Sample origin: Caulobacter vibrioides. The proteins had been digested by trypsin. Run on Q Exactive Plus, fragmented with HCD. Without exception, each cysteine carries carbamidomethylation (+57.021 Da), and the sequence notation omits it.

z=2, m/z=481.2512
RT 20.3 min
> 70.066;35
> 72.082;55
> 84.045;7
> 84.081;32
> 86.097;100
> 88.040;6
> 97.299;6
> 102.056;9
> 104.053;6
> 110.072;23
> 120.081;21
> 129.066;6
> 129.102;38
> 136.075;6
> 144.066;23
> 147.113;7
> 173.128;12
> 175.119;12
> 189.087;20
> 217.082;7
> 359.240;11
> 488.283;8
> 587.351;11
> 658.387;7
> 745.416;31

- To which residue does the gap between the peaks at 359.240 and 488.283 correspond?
  Difference 129.043, in line with glutamate (E) (residue mass 129.043).

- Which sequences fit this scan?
  DTSAVELAR, 0.99

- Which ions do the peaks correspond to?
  {"y1": 175.119, "y3": 359.240, "y4": 488.283, "y5": 587.351, "y6": 658.387, "y7": 745.416, "b2": 217.082, "a1": 88.040, "a2": 189.087, "V immonium": 72.082, "E-H2O immonium": 84.045, "L/I immonium": 86.097, "E immonium": 102.056}